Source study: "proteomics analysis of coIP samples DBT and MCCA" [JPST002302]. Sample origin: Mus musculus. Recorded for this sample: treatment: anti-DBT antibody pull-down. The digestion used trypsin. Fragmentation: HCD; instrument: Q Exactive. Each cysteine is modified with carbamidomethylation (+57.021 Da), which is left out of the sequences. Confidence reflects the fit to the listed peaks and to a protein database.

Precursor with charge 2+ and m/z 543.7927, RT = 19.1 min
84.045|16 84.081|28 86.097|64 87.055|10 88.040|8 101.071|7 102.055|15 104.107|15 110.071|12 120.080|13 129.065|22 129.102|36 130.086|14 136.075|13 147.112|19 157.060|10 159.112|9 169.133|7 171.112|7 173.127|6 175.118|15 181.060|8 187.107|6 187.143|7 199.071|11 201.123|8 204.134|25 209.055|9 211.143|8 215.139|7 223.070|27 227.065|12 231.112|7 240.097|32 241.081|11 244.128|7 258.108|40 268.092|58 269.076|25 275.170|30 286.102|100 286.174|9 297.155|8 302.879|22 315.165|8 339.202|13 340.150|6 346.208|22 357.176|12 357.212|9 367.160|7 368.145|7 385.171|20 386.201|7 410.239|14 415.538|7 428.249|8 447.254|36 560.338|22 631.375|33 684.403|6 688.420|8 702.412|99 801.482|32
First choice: (+42.01)-NEVAALTAAGK
Confidence: moderate, 75%
Observed mass: 1085.571 Da
Matched peaks:
- b(2), 286.102
- y(8), 702.412
- Imm-L/I, 86.097
- b(2)-H2O, 268.092
- a(2), 258.108
- y(1)-H2O, 129.102
- y(5), 447.254
- y(7), 631.375
- y(9), 801.482
- y(3), 275.170
- Imm-K-NH3, 84.081
- y(2), 204.134
- b(2)-NH3, 269.076
- y(6), 560.338
- a(1), 129.065
- y(4), 346.208
- b(3), 385.171
- y(1), 147.112
- Imm-E-H2O, 84.045
- Imm-E, 102.055
- y(1)-NH3, 130.086
- a(3), 357.176
- Imm-N, 87.055
- b(1), 157.060
- internal AALT, 357.212
- internal ALT, 286.174
- internal TAA, 244.128
- internal LT, 215.139
- b(3)-NH3, 368.145
- b(3)-H2O, 367.160
- internal LT-CO, 187.143
- internal VA, 171.112
- y(8)-H2O, 684.403
- y(2)-NH3, 187.107